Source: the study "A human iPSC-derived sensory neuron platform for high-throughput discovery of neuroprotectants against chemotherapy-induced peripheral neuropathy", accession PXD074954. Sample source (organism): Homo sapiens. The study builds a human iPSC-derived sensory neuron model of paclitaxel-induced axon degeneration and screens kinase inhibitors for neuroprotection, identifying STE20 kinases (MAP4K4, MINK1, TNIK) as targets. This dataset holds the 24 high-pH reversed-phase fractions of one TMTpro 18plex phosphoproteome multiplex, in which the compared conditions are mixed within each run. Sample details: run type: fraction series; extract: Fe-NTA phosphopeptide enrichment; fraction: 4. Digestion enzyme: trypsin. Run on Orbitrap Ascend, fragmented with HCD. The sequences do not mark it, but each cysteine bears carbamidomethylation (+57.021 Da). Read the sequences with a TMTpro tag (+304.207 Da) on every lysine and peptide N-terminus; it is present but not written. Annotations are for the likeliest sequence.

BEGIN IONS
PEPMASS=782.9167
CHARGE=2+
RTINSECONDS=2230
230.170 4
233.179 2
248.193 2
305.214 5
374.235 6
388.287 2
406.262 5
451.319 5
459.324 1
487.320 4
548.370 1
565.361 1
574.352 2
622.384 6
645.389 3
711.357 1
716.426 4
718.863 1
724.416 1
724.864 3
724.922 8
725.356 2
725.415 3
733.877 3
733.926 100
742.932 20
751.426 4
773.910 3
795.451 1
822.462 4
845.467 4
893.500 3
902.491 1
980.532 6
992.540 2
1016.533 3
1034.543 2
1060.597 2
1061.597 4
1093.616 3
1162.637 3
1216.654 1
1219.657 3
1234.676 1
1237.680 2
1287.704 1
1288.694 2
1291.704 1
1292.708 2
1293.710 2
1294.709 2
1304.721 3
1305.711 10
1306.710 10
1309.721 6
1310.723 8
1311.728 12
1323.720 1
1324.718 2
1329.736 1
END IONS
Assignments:
733.926: prec-H3PO4²⁺
622.384: y3
980.532: y7
305.214: whole tag
451.319: y1
822.462: y5
487.320: b2-H3PO4
751.426: y4
845.467: b6-H3PO4
716.426: b5-H3PO4
1093.616: y8
893.500: y6
645.389: b4-H3PO4
773.910: prec-H2O²⁺
1016.533: b8-H3PO4
725.356: b4-H2O
574.352: b3-H3PO4
565.361: y2
902.491: b7-H3PO4
Top candidate: S(ph)ISAAEGNK (99%)
Mods: phosphorylation on S1 | Formula: C51[13C]14H112N13[15N]4O24P | Precursor error: +2.1 ppm | Share of listed intensity explained: 52% | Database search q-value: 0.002 | Observed mass: 1563.819 Da | Residues whose order the peaks leave open: none